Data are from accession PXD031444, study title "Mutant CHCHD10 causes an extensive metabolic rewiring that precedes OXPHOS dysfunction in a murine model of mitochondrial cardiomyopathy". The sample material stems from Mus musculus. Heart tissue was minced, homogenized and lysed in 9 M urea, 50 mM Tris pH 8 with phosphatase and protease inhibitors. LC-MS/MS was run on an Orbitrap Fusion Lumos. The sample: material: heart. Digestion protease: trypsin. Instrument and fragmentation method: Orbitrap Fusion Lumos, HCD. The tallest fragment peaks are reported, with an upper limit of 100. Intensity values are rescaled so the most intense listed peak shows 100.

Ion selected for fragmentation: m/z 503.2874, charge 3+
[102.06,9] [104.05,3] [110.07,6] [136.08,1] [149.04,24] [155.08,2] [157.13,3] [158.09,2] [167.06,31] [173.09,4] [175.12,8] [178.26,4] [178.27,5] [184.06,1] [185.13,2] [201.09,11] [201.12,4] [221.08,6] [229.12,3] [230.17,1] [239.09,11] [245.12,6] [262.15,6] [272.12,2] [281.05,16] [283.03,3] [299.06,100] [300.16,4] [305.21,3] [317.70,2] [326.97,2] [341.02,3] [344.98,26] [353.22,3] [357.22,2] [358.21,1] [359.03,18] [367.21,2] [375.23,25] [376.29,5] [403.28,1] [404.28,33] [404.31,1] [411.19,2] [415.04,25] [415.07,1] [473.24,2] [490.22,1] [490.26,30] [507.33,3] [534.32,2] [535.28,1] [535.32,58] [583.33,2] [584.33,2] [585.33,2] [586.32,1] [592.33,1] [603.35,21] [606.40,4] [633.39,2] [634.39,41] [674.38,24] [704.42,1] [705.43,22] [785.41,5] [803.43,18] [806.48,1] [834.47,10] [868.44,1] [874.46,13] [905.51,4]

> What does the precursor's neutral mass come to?
Mass (neutral) 1506.840 Da, computed as (m/z − 1.00728) × 3.

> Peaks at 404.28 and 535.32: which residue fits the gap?
Observed 131.04, residue mass 131.04, matched to methionine (M).

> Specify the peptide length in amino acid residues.
It has 11 residues.

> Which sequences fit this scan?
[TMTpro]-VMVAEALDISR, confident

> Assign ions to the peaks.
E immonium (102.06); M immonium (104.05); internal AL-28 (157.13); y1-17 (158.09); internal AE-28 (173.09); y1 (175.12); internal AL (185.13); internal AE (201.09); internal IS (201.12); internal LD (229.12); y2-17 (245.12); y2 (262.15); internal AEA (272.12); internal VAE (300.16); intact tag (305.21); y3-18 (357.22); y3-17 (358.21); y3 (375.23); a1 (376.29); b1 (404.28); y4-17 (473.24); y4 (490.26); a2 (507.33); b2 (535.32); y5-18 (585.33); y5-17 (586.32); y5 (603.35); a3 (606.40); b3 (634.39); y6 (674.38); b4 (705.43); y7-18 (785.41); y7 (803.43); a5 (806.48); b5 (834.47); y8 (874.46); b6 (905.51)

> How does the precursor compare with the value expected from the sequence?
The computed m/z is 503.2873; the error is therefore +0.2 ppm.

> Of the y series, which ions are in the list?
y1, y2, y3, y4, y5, y6, y7 and y8.